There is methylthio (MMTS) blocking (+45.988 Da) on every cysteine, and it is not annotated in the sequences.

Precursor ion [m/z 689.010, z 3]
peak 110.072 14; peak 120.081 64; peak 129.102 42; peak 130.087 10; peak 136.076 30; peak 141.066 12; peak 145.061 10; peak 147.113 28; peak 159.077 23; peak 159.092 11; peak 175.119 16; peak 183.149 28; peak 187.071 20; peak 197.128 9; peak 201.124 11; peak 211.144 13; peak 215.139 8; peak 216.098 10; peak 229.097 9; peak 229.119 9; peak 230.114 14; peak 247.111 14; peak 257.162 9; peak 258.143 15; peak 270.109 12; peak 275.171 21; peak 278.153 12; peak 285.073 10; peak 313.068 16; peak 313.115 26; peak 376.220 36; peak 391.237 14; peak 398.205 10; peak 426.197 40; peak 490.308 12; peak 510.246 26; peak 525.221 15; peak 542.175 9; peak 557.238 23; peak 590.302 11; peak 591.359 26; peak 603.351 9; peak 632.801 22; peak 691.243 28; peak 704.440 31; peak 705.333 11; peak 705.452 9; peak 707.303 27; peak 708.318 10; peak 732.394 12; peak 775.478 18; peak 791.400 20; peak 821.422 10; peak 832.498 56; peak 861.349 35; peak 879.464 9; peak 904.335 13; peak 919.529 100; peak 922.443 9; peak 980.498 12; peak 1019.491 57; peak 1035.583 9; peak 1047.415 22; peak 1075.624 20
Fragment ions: {"147.113": "y1", "278.153": "y2", "391.237": "y3", "490.308": "y4", "591.359": "y5", "704.440": "y6", "775.478": "y7", "832.498": "y8", "919.529": "y9", "1075.624": "y11", "791.400": "y15²⁺", "187.071": "b2", "1047.415": "b10", "129.102": "y1-H2O", "130.087": "y1-NH3", "159.077": "a2", "216.098": "internal SGA", "691.243": "internal PISCED"}
ID: GEPISCEDLGVSGALTVLMK
How sure: very strong
Mods: only the fixed ones
Cleavages seen: 13 of 19
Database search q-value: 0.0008
Measured neutral mass: 2064.008 Da

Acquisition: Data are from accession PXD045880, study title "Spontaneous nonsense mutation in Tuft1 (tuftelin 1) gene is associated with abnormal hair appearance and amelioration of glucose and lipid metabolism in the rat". Sample origin: Rattus norvegicus. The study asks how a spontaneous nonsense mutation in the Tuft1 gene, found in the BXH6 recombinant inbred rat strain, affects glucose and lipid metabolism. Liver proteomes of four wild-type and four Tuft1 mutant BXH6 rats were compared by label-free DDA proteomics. Experimental condition: strain: BXH6 recombinant inbred; material: liver; genotype: Tuft1 nonsense mutant. The sample was digested using trypsin. Note that the data were acquired on Orbitrap Exploris 480 with HCD fragmentation.